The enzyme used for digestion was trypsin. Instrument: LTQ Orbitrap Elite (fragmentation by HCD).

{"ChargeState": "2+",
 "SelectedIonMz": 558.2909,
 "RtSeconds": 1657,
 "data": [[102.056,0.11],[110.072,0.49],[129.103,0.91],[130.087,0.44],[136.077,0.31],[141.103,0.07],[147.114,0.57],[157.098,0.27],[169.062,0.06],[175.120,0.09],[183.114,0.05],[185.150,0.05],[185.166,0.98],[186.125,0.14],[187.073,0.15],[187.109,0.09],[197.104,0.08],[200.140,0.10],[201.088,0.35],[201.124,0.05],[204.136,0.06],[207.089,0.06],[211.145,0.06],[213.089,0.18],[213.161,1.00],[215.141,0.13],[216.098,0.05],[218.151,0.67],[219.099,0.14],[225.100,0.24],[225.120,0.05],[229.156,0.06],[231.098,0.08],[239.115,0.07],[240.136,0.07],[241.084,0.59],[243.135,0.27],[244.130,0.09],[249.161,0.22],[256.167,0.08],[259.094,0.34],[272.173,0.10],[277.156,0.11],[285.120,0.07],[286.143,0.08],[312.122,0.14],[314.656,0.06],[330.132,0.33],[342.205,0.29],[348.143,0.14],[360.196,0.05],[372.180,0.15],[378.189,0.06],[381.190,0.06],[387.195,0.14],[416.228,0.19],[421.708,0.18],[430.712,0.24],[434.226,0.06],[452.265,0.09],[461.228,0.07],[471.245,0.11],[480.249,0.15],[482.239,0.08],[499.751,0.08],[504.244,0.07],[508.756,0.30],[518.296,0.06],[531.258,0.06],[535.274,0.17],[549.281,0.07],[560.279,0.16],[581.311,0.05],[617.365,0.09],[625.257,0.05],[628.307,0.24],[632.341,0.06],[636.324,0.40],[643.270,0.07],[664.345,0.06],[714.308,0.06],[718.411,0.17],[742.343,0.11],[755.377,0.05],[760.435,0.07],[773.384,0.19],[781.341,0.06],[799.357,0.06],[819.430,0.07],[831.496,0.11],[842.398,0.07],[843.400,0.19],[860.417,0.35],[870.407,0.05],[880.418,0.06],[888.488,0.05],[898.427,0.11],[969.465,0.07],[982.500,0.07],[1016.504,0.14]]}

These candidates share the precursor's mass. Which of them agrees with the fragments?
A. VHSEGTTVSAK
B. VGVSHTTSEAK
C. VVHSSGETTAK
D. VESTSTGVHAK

Option B, VGVSHTTSEAK. For the b and y ions, the match counts are 6 for A, 16 for B, 7 for C and 6 for D.

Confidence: 99%
Annotated peaks:
m/z 147.114: y1 +K
m/z 218.151: y2 +A
m/z 434.226: y4 +SE
m/z 535.274: y5 +T
m/z 636.324: y6 +T
m/z 773.384: y7 +H
m/z 387.195: y7²⁺
m/z 860.417: y8 +S
m/z 430.712: y8²⁺
m/z 480.249: y9²⁺ +V
m/z 1016.504: y10 +G
m/z 508.756: y10²⁺
m/z 157.098: b2 +VG
m/z 256.167: b3 +V
m/z 581.311: b6 +SHT
m/z 898.427: b9 +TSE
m/z 969.465: b10 +A
m/z 130.087: y1-NH3
m/z 200.140: y2-H2O
m/z 201.124: y2-NH3
m/z 755.377: y7-H2O
m/z 378.189: y7-H2O²⁺
m/z 842.398: y8-H2O
m/z 421.708: y8-H2O²⁺
m/z 471.245: y9-H2O²⁺
m/z 499.751: y10-H2O²⁺
m/z 664.345: b7-H2O
m/z 880.418: b9-H2O
m/z 129.103: a2
m/z 549.281: prec-H2O²⁺
m/z 187.109: VS internal
m/z 197.104: SH-CO internal
m/z 201.088: EA internal
m/z 207.089: SH-H2O internal
m/z 225.100: SH internal
m/z 239.115: HT internal
m/z 244.130: GVS internal
m/z 381.190: GVSH internal
m/z 102.056: immonium E
m/z 110.072: immonium H